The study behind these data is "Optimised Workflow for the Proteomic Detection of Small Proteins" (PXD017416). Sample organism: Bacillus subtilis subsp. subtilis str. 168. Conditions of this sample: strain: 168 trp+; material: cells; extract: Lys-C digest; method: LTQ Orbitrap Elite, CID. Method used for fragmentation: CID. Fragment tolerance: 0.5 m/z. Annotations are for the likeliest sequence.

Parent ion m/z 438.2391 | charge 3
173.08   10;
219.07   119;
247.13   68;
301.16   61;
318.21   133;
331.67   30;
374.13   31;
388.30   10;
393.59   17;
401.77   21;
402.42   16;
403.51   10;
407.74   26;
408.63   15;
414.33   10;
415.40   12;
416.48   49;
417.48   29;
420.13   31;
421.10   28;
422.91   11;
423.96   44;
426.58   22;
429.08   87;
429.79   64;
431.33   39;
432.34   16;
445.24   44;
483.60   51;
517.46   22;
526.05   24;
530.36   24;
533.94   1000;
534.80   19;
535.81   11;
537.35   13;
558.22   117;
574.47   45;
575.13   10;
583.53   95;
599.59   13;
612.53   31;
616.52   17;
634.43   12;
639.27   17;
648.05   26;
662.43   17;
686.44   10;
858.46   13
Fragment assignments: 517.46: y4, 401.77: y6²⁺, 483.60: y7²⁺, 533.94: y8²⁺, 583.53: y9²⁺, 247.13: b2, 219.07: a2
Shortlist:
* FVTYWVDRVK 0.99
PTMs: none
Calculated mass: 1311.6976 Da
Error: -1.6 ppm
Cleavages seen: 5 of 9
Protein: Coproporphyrin III ferrochelatase (cpfC, P32396)
Neutral mass: 1311.695 Da
Order not fixed by the main ion series: W5-V6, D7-K10